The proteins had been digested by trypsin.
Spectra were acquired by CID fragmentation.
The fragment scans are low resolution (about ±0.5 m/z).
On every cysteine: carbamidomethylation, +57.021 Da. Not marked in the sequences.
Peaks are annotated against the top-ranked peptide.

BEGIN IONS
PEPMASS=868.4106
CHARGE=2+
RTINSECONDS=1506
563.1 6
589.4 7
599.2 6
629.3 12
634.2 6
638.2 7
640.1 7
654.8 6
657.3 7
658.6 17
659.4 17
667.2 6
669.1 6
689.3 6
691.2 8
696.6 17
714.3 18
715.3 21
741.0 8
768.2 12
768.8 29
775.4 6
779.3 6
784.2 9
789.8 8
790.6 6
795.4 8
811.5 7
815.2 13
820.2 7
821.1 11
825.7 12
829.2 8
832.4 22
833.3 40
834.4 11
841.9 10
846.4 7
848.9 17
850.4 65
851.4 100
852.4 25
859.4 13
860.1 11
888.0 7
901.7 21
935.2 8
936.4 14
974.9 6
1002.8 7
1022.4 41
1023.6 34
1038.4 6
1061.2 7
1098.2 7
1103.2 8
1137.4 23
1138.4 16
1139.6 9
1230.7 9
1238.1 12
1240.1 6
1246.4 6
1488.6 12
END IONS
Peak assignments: b6 599.2, y5 638.2, b7 714.3, y14^2 768.2, b8-17 784.2, y15^2 833.3, y7-18 846.4, p-18^2 859.4, p-17^2 860.1, y9 1022.4, y9 13C 1023.6, b11 1098.2, y10 1137.4, y10 13C 1138.4, b14 1488.6
Suggested sequence: AEGVNKN(+0.98)SAPEFQDTK - 98%
Modified residues: deamidation on N7 | Molecular formula: C73H114N20O29 | Monoisotopic mass: 1734.8061 Da | Precursor error: +0.3 ppm | Share of listed intensity explained: 28% | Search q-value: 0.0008 | Observed mass: 1734.807 Da | Residues whose order the peaks leave open: G3-K6, S8-E11, F12-D14, T15-K16